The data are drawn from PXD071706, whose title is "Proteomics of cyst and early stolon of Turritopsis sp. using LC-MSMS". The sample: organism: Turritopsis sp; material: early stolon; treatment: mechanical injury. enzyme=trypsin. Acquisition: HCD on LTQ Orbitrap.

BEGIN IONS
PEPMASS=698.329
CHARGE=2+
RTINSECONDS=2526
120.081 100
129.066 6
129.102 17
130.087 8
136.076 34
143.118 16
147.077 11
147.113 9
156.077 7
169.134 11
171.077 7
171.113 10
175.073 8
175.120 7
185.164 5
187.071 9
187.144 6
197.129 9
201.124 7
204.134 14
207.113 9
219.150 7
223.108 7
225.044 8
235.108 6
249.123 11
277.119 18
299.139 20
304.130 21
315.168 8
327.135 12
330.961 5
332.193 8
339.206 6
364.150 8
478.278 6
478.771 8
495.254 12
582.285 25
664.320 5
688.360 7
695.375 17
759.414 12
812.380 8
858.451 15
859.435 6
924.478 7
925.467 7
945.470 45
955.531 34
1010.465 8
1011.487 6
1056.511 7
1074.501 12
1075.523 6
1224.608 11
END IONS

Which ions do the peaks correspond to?
y1+	147.113
y2+	204.134
y3+	332.193
y4+	495.254
y5+	582.285
y6+	695.375
y7+	858.451
y8+	945.470
y9+	1074.501
b2+	175.073
y1-H2O+	129.102
y1-NH3+	130.087
y3-NH3+	315.168
y9-H2O+	1056.511
b3-H2O+	304.130
a2+	147.077
internal-LS	201.124
internal-SF-CO	207.113
internal-SF	235.108
internal-FE-CO	249.123
internal-FE	277.119
internal-SFE	364.150
imm F	120.081
imm Y	136.076

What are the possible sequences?
SSFESYLSYQGK, near certain, 99%

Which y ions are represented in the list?
y1, y2, y3, y4, y5, y6, y7, y8 and y9.

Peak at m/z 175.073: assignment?
The signal at m/z 175.073 is annotated b2+: the first 2 residues (SS), charge 1+.

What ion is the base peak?
m/z 120.081 is labelled imm F, which refers to the immonium ion of phenylalanine.

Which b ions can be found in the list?
b2.